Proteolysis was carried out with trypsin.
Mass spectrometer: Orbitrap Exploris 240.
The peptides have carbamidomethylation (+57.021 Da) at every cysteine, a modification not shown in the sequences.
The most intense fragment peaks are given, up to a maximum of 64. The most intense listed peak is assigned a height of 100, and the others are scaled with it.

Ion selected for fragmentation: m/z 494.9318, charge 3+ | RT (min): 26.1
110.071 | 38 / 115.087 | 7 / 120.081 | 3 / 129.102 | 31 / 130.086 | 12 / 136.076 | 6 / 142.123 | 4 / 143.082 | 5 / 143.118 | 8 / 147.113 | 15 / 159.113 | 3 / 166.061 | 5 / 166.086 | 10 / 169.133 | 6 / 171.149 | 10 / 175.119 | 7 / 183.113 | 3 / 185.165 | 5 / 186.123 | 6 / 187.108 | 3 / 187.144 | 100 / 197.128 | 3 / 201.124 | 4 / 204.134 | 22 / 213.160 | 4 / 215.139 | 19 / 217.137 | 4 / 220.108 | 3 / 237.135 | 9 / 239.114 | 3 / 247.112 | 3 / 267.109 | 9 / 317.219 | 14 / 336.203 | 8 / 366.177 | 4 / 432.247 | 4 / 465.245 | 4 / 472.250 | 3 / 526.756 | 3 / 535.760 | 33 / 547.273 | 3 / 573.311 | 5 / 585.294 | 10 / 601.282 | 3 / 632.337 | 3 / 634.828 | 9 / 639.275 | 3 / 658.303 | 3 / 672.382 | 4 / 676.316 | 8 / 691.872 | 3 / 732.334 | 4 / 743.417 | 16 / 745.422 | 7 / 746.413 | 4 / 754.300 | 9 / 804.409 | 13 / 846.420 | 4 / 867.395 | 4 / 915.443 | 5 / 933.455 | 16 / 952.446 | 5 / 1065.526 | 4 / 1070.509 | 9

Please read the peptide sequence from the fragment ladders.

In neutral form, the 3+ precursor at m/z 494.9318 has a mass of 1481.774 Da.

From the C-terminus, the y series, with water plus one proton (19.018) as its origin:
y1 147.113: +128.095 = K
y2 204.134: +57.021 = G
y3 317.219: +113.085 = L/I
y4 432.247: +115.028 = D
y5 547.273: +115.026 = D
y6 676.316: +129.043 = E
y7 804.409: +128.093 = K
y8 933.455: +129.046 = E
y9 1070.509: +137.054 = H
Between the last y ion and the whole peptide (MH+): 412.27 = a gap of unknown composition

So far the sequence reads [gap 412.27]HEKEDDLGK, with masses in place of the unread parts. L is written for L/I.

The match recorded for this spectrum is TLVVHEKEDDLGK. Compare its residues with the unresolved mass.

The gap of 412.27 is TLVV, calculated 412.269.
Calculated mass 1481.773 Da; observed 1481.774 Da.

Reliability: high, 99%
Peak labels: 110.07 immonium H; 129.10 y1-H2O; 130.09 y1-NH3; 147.11 y1; 159.11 y3²⁺; 185.17 int LV-CO; 186.12 y2-H2O; 187.11 y2-NH3; 187.14 a2; 197.13 b2-H2O; 204.13 y2; 213.16 int LV; 215.14 b2; 237.14 int VH; 239.11 int HE-CO; 267.11 int HE; 317.22 y3; 336.20 int VVH; 366.18 int VHE; 432.25 y4; 465.25 int VVHE; 526.76 y9-H2O²⁺; 535.76 y9²⁺; 547.27 y5; 585.29 y10²⁺; 634.83 y11²⁺; 658.30 y6-H2O; 676.32 y6; 804.41 y7; 915.44 y8-H2O; 933.46 y8; 1070.51 y9